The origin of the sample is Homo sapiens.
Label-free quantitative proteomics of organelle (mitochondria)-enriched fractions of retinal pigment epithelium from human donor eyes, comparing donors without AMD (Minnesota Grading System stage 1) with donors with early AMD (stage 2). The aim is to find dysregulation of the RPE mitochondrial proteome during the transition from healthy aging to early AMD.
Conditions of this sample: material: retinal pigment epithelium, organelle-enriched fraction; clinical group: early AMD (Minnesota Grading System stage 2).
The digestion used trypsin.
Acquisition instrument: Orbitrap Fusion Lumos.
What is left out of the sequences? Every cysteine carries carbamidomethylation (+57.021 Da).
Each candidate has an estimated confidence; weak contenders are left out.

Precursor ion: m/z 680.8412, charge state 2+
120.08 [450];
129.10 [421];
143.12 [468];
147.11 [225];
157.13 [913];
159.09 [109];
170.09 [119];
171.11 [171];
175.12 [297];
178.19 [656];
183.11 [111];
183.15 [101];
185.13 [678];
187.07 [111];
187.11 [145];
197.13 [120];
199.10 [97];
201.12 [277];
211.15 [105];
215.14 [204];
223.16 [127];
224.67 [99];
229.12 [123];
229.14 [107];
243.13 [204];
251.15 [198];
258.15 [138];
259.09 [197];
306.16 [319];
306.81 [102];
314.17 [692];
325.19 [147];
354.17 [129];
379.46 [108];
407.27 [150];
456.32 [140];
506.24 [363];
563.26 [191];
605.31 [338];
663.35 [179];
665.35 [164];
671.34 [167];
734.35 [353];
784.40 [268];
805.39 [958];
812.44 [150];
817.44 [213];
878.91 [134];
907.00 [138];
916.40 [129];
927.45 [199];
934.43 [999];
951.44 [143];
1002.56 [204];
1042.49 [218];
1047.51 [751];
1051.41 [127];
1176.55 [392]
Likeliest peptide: ALELEAEVAEMR
Estimated confidence: 99%
Mods: none; Mass error: -1.9 ppm; Taxon: Homo sapiens; Observed mass: 1359.668 Da
Fragment matches: 175.12 is y1, 306.16 is y2, 506.24 is y4, 605.31 is y5, 734.35 is y6, 805.39 is y7, 934.43 is y8, 1047.51 is y9, 1176.55 is y10, 185.13 is b2, 314.17 is b3, 157.13 is a2, 143.12 is int(VA-CO), 171.11 is int(VA), 201.12 is int(EV-CO), 215.14 is int(LE-CO), 229.12 is int(EV), 243.13 is int(LE)